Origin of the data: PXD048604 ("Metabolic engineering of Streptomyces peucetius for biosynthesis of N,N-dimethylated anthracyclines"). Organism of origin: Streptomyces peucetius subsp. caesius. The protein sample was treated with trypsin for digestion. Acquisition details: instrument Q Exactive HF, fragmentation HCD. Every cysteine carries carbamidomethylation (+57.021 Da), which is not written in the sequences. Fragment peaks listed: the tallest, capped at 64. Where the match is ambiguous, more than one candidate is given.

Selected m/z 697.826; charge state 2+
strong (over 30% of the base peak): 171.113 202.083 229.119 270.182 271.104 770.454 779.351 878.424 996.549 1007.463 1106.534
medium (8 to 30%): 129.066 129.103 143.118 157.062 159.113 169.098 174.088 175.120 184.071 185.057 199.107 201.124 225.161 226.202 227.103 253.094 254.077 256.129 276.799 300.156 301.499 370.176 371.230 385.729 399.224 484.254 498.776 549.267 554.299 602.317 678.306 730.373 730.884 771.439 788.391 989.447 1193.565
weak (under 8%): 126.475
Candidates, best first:
#1 NSSVEVTESGTER: 0.99
Mods: none
Chemical formula: C54H91N17O26
Interpreted peaks:
174.088	a2
175.120	y1
184.071	b2-H2O
185.057	b2-NH3
201.124	internal VT
202.083	b2
229.119	internal VE
271.104	b3-H2O
370.176	b4-H2O
549.267	y5
678.306	y6
779.351	y7
878.424	y8
989.447	y9-H2O
1007.463	y9
1106.534	y10
1193.565	y11